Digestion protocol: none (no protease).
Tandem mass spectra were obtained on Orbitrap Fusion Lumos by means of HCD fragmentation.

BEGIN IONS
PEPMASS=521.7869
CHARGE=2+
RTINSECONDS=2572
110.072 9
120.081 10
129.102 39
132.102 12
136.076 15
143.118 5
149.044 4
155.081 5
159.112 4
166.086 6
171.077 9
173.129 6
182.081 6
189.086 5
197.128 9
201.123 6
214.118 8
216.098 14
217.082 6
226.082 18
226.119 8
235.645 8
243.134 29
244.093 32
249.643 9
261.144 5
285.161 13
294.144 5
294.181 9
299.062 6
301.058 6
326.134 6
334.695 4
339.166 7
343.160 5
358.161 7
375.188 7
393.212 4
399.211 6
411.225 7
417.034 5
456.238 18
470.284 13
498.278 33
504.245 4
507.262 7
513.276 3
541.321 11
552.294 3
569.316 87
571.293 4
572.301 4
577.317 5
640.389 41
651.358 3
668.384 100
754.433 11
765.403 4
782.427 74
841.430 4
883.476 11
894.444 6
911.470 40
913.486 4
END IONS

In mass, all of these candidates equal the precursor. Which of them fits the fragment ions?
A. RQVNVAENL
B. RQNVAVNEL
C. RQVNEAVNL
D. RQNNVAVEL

Choice B, RQNVAVNEL. Matches among the b and y ions: 10 for A, 12 for B, 7 for C and 7 for D.

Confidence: 0.99
Peak labels:
y1 132.102
y2 261.144
y3 375.188
b3 399.211
b4 498.278
b4++ 249.643
b5 569.316
b6 668.384
b6++ 334.695
b7 782.427
b8 911.470
b8++ 456.238
y2-H2O 243.134
y3-NH3 358.161
b5-NH3 552.294
b6-NH3 651.358
b7-NH3 765.403
b8-NH3 894.444
a4 470.284
a5 541.321
a6 640.389
a7 754.433
a8 883.476
parent-NH3++ 513.276
int NV 214.118
int NE-CO 216.098
int NE-H2O 226.082
int NE 244.093
int VNE 343.160